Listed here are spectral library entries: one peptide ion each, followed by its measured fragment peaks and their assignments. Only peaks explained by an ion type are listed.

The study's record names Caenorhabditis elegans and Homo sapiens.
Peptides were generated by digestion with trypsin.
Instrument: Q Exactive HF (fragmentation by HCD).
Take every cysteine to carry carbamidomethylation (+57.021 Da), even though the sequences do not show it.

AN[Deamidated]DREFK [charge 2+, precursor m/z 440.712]
84.045 11 immonium E-H2O
84.081 79 immonium K-NH3
88.040 11 immonium D
102.055 11 immonium E
120.081 46 immonium F
129.103 100 y1-H2O
130.087 70 y1-NH3
147.113 84 y1
187.072 12 b2
290.167 11 y4++
294.181 42 y2
347.680 74 y5++
401.178 15 internal DRE
405.192 69 y6++
548.244 11 internal DREF
559.247 24 a5
579.331 14 y4
587.242 33 b5
694.356 37 y5
706.316 19 a6
734.316 10 b6
809.381 37 y6
Reliability: 0.99

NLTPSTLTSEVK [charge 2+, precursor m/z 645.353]
129.103 22 y1-H2O
130.086 12 y1-NH3
147.113 35 y1
200.140 100 a2
211.108 24 b2-NH3
228.134 88 b2
246.182 14 y2
312.156 14 b3-NH3
329.182 27 b3
462.256 10 y4
481.264 24 y9++
563.306 15 y5
864.471 17 y8
961.521 78 y9
1062.570 20 y10
Reliability: 0.99